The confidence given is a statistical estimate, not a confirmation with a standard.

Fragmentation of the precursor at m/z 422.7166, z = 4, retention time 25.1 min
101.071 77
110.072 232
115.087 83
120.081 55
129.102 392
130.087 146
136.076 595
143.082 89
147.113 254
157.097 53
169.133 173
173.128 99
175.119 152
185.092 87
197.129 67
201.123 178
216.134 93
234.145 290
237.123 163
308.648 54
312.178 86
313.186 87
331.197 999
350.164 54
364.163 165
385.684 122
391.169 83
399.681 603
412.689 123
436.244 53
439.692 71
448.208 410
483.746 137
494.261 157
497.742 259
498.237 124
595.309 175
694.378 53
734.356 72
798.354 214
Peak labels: y1 (147.113), y2 (234.145), y3 (331.197), y4 (494.261), y5 (595.309), y6 (694.378), b6++ (364.163), b7 (798.354), b7++ (399.681), b8++ (448.208), b9++ (497.742), y1-H2O (129.102), y1-NH3 (130.087), y2-H2O (216.134), y3-H2O (313.186), y3-H2O++ (157.097), b7-CH4SO (734.356), b7-NH3++ (391.169), b8-NH3++ (439.692), PV-CO internal (169.133), VT-CO internal (173.128), PS internal (185.092), PV internal (197.129), VT internal (201.123), imm. Q (101.071), imm. H (110.072), imm. Y (136.076)
Suggested sequence: KEM[+15.9949]HGQAPVVTYPSK - confident
Precursor error: -1.6 ppm | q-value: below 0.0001 | Source protein: Cleavage and polyadenylation specificity factor subunit 6 (Cpsf6, Q9VSH4) | Protein positions: 159-173 | Taxon: Drosophila melanogaster | Observed mass: 1686.837 Da | Order taken from the database: K1-Q6

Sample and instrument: Taxon: Drosophila melanogaster. The protease here was trypsin. For these measurements the instrument was Q Exactive and fragmentation was done by HCD.